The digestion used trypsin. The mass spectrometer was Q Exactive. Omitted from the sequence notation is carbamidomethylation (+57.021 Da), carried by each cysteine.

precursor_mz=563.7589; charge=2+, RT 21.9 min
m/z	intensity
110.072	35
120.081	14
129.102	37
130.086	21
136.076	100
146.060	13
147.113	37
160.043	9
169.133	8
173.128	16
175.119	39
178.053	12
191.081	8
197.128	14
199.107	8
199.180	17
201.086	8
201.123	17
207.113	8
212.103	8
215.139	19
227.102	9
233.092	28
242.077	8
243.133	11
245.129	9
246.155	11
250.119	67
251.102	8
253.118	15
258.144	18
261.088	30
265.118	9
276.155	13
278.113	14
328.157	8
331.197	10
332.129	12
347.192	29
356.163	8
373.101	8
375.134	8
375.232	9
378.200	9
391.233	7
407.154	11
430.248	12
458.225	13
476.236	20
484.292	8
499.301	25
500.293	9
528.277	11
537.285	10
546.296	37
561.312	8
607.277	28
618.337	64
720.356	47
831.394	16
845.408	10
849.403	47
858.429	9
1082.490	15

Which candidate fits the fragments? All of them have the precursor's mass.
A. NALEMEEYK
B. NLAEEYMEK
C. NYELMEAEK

NYELMEAEK, labeled C. How many b and y ions does each candidate match? 1 for A, 2 for B and 9 for C.

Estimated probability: 0.99
Labelled peaks: y1 (147.11), y2 (276.16), y3 (347.19), y4 (476.24), y5 (607.28), y6 (720.36), y7 (849.40), b2 (278.11), b3 (407.15), y1-18 (129.10), y1-17 (130.09), y2-18 (258.14), y4-18 (458.23), y7-18 (831.39), b2-17 (261.09), a2 (250.12), int(EA) (201.09), int(EL-28) (215.14), int(EL) (243.13), int(MEA) (332.13), Y immonium (136.08)